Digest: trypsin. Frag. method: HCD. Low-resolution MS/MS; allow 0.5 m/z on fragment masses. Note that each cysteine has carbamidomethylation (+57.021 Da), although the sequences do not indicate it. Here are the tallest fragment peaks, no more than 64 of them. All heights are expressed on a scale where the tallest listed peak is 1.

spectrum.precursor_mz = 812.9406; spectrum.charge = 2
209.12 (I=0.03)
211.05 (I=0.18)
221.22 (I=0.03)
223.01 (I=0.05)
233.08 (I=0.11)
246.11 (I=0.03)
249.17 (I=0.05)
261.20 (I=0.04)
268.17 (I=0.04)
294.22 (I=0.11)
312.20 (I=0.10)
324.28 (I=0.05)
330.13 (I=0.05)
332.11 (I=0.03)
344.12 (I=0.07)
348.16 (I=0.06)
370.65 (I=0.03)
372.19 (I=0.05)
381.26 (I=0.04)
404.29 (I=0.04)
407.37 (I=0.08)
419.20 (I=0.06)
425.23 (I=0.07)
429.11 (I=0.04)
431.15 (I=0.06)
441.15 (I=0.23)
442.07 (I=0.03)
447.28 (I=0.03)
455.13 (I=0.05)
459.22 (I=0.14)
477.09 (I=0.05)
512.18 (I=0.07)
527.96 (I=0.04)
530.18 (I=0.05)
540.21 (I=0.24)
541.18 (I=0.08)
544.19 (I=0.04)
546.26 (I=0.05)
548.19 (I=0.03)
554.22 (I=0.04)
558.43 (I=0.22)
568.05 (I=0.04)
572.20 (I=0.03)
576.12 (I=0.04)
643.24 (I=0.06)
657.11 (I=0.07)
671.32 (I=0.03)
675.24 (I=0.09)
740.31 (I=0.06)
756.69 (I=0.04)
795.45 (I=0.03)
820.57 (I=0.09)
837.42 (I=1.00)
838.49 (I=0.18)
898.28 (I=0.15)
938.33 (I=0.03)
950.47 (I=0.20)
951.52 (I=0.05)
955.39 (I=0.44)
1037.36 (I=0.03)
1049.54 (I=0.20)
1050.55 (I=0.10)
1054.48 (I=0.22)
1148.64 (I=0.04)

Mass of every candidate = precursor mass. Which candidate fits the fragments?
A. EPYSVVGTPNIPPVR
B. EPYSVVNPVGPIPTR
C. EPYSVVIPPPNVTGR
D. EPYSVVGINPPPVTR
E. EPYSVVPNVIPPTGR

C, which is EPYSVVIPPPNVTGR. Ion matches (b and y): 7 for A, 8 for B, 12 for C, 7 for D and 7 for E.

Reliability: near certain, 99%
Fragment annotation:
ion	m/z
y5	546.26
y6	643.24
y7	740.31
y7^2	370.65
y8	837.42
y8^2	419.20
y9	950.47
y10	1049.54
y11	1148.64
b4	477.09
b5	576.12
b6	675.24
b2-H2O	209.12
b3-H2O	372.19
b4-H2O	459.22
a5	548.19
y8 M+1	838.49
y9 M+1	951.52
y10 M+1	1050.55